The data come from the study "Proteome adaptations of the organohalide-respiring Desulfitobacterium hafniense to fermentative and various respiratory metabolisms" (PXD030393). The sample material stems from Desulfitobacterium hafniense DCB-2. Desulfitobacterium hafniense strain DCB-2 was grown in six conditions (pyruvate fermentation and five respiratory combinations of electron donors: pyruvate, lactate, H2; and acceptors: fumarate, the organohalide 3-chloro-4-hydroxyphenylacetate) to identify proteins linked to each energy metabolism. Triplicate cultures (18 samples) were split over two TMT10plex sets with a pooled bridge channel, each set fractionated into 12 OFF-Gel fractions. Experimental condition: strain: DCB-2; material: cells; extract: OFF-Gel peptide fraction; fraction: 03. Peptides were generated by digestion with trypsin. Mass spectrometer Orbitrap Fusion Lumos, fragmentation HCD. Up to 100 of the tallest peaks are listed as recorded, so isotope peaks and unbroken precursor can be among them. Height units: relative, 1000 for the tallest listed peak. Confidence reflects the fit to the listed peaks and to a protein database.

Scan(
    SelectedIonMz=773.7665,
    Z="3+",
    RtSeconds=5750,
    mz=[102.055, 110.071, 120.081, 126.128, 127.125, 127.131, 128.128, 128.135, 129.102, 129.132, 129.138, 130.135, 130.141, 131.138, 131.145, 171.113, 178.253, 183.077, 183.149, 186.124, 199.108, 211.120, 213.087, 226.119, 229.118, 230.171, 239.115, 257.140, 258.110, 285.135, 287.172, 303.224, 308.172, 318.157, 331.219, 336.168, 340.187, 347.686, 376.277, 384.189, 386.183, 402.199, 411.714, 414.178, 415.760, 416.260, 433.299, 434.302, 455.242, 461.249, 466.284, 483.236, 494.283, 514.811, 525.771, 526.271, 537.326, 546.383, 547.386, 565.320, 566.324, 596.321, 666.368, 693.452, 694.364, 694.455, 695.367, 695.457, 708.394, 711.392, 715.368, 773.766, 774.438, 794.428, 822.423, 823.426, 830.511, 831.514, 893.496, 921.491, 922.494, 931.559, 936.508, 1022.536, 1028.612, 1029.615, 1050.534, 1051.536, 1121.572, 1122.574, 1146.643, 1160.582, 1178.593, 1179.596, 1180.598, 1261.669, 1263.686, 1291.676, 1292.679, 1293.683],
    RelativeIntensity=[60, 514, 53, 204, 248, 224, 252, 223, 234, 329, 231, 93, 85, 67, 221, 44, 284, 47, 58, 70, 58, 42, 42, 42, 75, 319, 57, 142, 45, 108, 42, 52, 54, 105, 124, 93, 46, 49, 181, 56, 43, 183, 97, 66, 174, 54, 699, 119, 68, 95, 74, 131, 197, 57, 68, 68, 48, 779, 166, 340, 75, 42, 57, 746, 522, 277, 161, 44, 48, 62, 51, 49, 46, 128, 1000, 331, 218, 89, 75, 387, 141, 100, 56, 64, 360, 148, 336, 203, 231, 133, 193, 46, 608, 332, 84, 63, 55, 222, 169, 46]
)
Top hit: (+229.16)-TYAEQVEAGLPTHFIGK(+229.16)
Estimated confidence: high
Modifications: a TMT 6/10/11-plex tag on the N-terminus and a TMT 6/10/11-plex tag on K17; Calculated mass: 2318.2676 Da; Mass error: +4.3 ppm; Bond coverage: 16 of 16; Protein match: Aldehyde oxidase and xanthine dehydrogenase molybdopterin binding (Dhaf_3146, B8G1B6); Residues: 728-744; Organism: Desulfitobacterium hafniense; Precursor neutral mass: 2318.278 Da
Interpreted peaks:
- 822.423: b5
- 546.383: y3
- 693.452: y4
- 433.299: y2
- 1178.593: b9
- 694.364: b4
- 110.071: imm(H)
- 921.491: b6
- 1028.612: y7
- 565.320: b3
- 1050.534: b7
- 1179.596: b9 iso1
- 823.426: b5 iso1
- 129.132: reporter
- 230.171: cleaved tag
- 694.455: y4 iso1
- 128.128: reporter
- 127.125: reporter
- 129.138: reporter
- 1121.572: b8
- 127.131: reporter
- 128.135: reporter
- 1291.676: b10
- 131.145: reporter
- 830.511: y5
- 126.128: reporter
- 1051.536: b7 iso1
- 494.283: b2
- 376.277: y1
- 415.760: y5++
- 1292.679: b10 iso1
- 547.386: y3 iso1
- 695.367: b4 iso1
- 1029.615: y7 iso1
- 257.140: HF-CO internal
- 922.494: b6 iso1
- 1122.574: b8 iso1
- 483.236: PTHF internal
- 794.428: a5
- 331.219: b1
- 434.302: y2 iso1
- 285.135: HF internal
- 318.157: PTH-H2O internal
- 931.559: y6
- 336.168: PTH internal
- 130.135: reporter
- 831.514: y5 iso1
- 130.141: reporter
- 1180.598: b9 iso2
- 566.324: b3 iso1
- 229.118: VE internal
- 893.496: a6
- 466.284: y6++
- 455.242: HFIG internal
- 131.138: reporter
- 1022.536: a7
- 102.055: imm(E)
- 199.108: PT internal
- 239.115: TH internal
- 514.811: y7++
- 666.368: a4
- 1263.686: a10
- 416.260: y5++ iso1
- 120.081: imm(F)
- 303.224: a1
- 773.766: precursor+++
- 537.326: a3
- 1160.582: b9-H2O
- 1293.683: b10 iso2
- 258.110: EQ internal
- 171.113: GL internal
- 695.457: y4 iso2
- 386.183: THF internal
- 596.321: PTHFI internal
- 211.120: TH-CO internal